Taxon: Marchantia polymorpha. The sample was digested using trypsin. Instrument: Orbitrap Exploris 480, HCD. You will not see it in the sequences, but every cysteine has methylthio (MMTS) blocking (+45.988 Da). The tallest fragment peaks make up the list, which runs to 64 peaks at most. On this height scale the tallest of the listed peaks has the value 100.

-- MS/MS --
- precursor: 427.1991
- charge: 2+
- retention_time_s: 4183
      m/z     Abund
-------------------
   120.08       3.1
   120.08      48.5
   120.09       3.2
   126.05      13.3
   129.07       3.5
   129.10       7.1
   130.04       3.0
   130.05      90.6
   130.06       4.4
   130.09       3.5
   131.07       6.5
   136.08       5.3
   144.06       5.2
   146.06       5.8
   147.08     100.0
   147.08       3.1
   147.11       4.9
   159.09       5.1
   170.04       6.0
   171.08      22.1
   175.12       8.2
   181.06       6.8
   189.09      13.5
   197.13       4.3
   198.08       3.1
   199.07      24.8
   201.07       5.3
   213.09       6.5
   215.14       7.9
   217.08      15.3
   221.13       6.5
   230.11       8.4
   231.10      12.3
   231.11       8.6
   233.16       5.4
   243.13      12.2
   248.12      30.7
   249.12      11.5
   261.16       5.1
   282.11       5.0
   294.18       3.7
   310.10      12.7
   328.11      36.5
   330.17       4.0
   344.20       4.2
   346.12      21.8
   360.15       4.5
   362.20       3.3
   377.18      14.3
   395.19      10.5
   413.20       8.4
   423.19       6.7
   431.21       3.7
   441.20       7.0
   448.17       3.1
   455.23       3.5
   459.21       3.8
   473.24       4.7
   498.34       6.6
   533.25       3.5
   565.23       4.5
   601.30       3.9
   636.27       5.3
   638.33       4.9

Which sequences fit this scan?
ESELFTQ
Assignment confidence: 0.95
Alternative assignments: none

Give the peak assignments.
y1 at 147.08, y1-NH3 at 130.05, Imm-F at 120.08, b3-H2O at 328.11, y2 at 248.12, b2-H2O at 199.07, b3 at 346.12, b2 at 217.08, y3-H2O at 377.18, a2 at 189.09, y2-NH3 at 231.10, int EL at 243.13, int FT at 249.12, y3 at 395.19, int FT-H2O at 231.11, y2-H2O at 230.11, int EL-CO at 215.14, b4-H2O at 441.20, int FT-CO at 221.13, int LF-CO at 233.16, int LF at 261.16, int LFT-H2O at 344.20, int SEL at 330.17, b4 at 459.21, a4 at 431.21, y1-H2O at 129.07, int LFT at 362.20

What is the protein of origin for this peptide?
carbonic anhydrase (AXG93_1865s1160, A0A176WG83), residues 164 to 170.

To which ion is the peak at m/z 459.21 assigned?
m/z 459.21: b4, the first 4 residues (ESEL), charge 1+.

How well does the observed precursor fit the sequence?
We calculate m/z 427.2005, so the error is -3.4 ppm.

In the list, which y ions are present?
y1, y2 and y3.